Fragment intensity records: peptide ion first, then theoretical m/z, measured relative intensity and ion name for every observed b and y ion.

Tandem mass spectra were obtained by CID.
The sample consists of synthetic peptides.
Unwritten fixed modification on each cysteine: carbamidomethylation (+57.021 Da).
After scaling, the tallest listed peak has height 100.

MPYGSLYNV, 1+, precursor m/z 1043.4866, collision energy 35
392.164 : 12% b3
395.193 : 7% y3
449.185 : 11% b4
508.277 : 5% y4
536.217 : 17% b5
595.309 : 3% y5
649.301 : 65% b6
652.330 : 11% y6
812.365 : 77% b7
815.393 : 23% y7
912.446 : 38% y8
926.408 : 100% b8

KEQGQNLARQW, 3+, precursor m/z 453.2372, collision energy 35
205.097 : 12% y1
222.116 : 1% b4²⁺
245.132 : 1% y3²⁺
258.145 : 2% b2
280.651 : 4% y4²⁺
286.145 : 3% b5²⁺
333.156 : 3% y2
337.193 : 4% y5²⁺
343.167 : 11% b6²⁺
386.203 : 45% b3
394.214 : 10% y6²⁺
399.709 : 68% b7²⁺
435.227 : 21% b8²⁺
443.225 : 3% b4
458.243 : 1% y7²⁺
486.754 : 4% y8²⁺
489.257 : 20% y3
513.278 : 5% b9²⁺
550.783 : 2% y9²⁺
560.294 : 100% y4
571.283 : 8% b5
577.307 : 21% b10²⁺
615.305 : 3% y10²⁺
673.378 : 5% y5
685.326 : 12% b6
787.421 : 2% y6
798.410 : 2% b7
869.448 : 1% b8

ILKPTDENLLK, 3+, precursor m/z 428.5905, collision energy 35
147.113 : 2% y1
178.139 : 1% b3²⁺
187.144 : 1% y3²⁺
227.175 : 12% b2
244.166 : 1% y4²⁺
260.197 : 3% y2
277.189 : 1% b5²⁺
308.687 : 1% y5²⁺
334.703 : 4% b6²⁺
355.270 : 1% b3
366.200 : 1% y6²⁺
373.281 : 2% y3
399.224 : 4% b7²⁺
452.323 : 1% b4
456.245 : 2% b8²⁺
465.251 : 4% y8²⁺
487.324 : 5% y4
512.787 : 3% b9²⁺
529.298 : 85% y9²⁺
553.371 : 1% b5
569.329 : 1% b10²⁺
585.840 : 100% y10²⁺
616.366 : 5% y5
668.398 : 1% b6
731.393 : 1% y6
797.440 : 1% b7
832.441 : 1% y7
911.483 : 2% b8
929.494 : 14% y8
1024.567 : 1% b9

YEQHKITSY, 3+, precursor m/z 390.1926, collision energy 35
182.081 : 40% y1
269.113 : 8% y2
279.619 : 4% b4²⁺
293.113 : 10% b2
306.174 : 3% y5²⁺
370.161 : 12% y3
400.208 : 2% b6²⁺
421.172 : 4% b3
438.732 : 14% y7²⁺
450.732 : 12% b7²⁺
483.245 : 25% y4
494.248 : 100% b8²⁺
503.254 : 51% y8²⁺
558.231 : 2% b4
611.340 : 2% y5
748.399 : 1% y6
799.410 : 1% b6

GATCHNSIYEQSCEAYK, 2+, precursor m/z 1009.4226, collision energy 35
310.176 : 7% y2
381.213 : 9% y3
390.144 : 1% b4
421.185 : 1% b8²⁺
502.716 : 1% b9²⁺
510.256 : 8% y4
527.203 : 14% b5
567.238 : 1% b10²⁺
589.245 : 1% y9²⁺
631.267 : 1% b11²⁺
641.246 : 21% b6
645.787 : 1% y10²⁺
670.286 : 15% y5
674.783 : 2% b12²⁺
689.303 : 1% y11²⁺
728.278 : 12% b7
746.325 : 3% y12²⁺
757.319 : 41% y6
814.854 : 43% y13²⁺
819.320 : 5% b14²⁺
841.362 : 47% b8
854.838 : 5% b15²⁺
885.377 : 33% y7
894.869 : 28% y14²⁺
945.393 : 41% y15²⁺
980.912 : 4% y16²⁺
1014.420 : 5% y8
1133.468 : 33% b10
1177.483 : 100% y9
1261.527 : 31% b11
1290.567 : 24% y10
1348.559 : 9% b12
1377.599 : 45% y11
1491.642 : 42% y12
1508.589 : 6% b13
1628.701 : 11% y13
1637.632 : 13% b14
1708.669 : 15% b15
1788.732 : 1% y14
1871.732 : 3% b16
1889.779 : 1% y15

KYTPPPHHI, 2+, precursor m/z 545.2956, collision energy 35
269.161 : 19% y2
292.166 : 20% b2
294.163 : 1% b5²⁺
300.666 : 1% y5²⁺
349.193 : 15% y6²⁺
393.213 : 24% b3
399.716 : 3% y7²⁺
406.220 : 4% y3
479.748 : 59% b8²⁺
481.248 : 9% y8²⁺
490.266 : 1% b4
503.272 : 5% y4
587.319 : 3% b5
600.325 : 12% y5
684.372 : 1% b6
697.378 : 100% y6
798.426 : 36% y7
821.430 : 29% b7
958.489 : 1% b8
961.489 : 24% y8

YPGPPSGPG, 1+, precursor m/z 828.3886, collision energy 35
230.114 : 1% y3
261.123 : 1% b2
317.146 : 1% y4
318.145 : 1% b3
414.198 : 18% y5
415.198 : 3% b4
511.251 : 74% y6
512.250 : 5% b5
568.273 : 100% y7
599.282 : 10% b6
656.304 : 38% b7
665.325 : 39% y8
753.357 : 15% b8

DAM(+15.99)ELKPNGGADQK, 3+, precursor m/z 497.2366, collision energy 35
147.113 : 1% y1
187.071 : 7% b2
231.121 : 1% y4²⁺
275.171 : 24% y2
288.143 : 3% y6²⁺
334.107 : 13% b3
345.164 : 12% y7²⁺
352.668 : 1% b6²⁺
390.198 : 4% y3
393.691 : 39% y8²⁺
401.194 : 9% b7²⁺
457.738 : 66% y9²⁺
458.216 : 66% b8²⁺
461.235 : 6% y4
463.149 : 17% b4
486.726 : 3% b9²⁺
514.280 : 53% y10²⁺
515.237 : 23% b10²⁺
518.257 : 4% y5
550.756 : 2% b11²⁺
575.278 : 5% y6
576.233 : 34% b5
578.801 : 87% y11²⁺
608.269 : 22% b12²⁺
652.319 : 100% y12²⁺
672.298 : 6% b13²⁺
687.838 : 2% y13²⁺
689.321 : 8% y7
704.328 : 4% b6
786.374 : 9% y8
801.381 : 3% b7
914.469 : 1% y9
915.424 : 1% b8
972.445 : 1% b9
1027.553 : 1% y10
1029.467 : 2% b10
1100.504 : 1% b11
1156.596 : 1% y11
1215.531 : 1% b12

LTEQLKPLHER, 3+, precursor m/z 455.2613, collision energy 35
175.119 : 4% y1
215.139 : 14% b2
221.114 : 1% y3²⁺
304.162 : 3% y2
326.182 : 25% y5²⁺
344.182 : 1% b3
357.213 : 3% b6²⁺
390.230 : 11% y6²⁺
405.740 : 2% b7²⁺
441.220 : 10% y3
446.772 : 37% y7²⁺
462.282 : 1% b8²⁺
472.240 : 10% b4
510.801 : 18% y8²⁺
530.811 : 2% b9²⁺
554.305 : 3% y4
575.322 : 73% y9²⁺
585.324 : 12% b5
595.332 : 4% b10²⁺
625.846 : 100% y10²⁺
651.357 : 19% y5
713.419 : 3% b6
779.452 : 1% y6
810.472 : 1% b7
892.536 : 1% y7
923.556 : 1% b8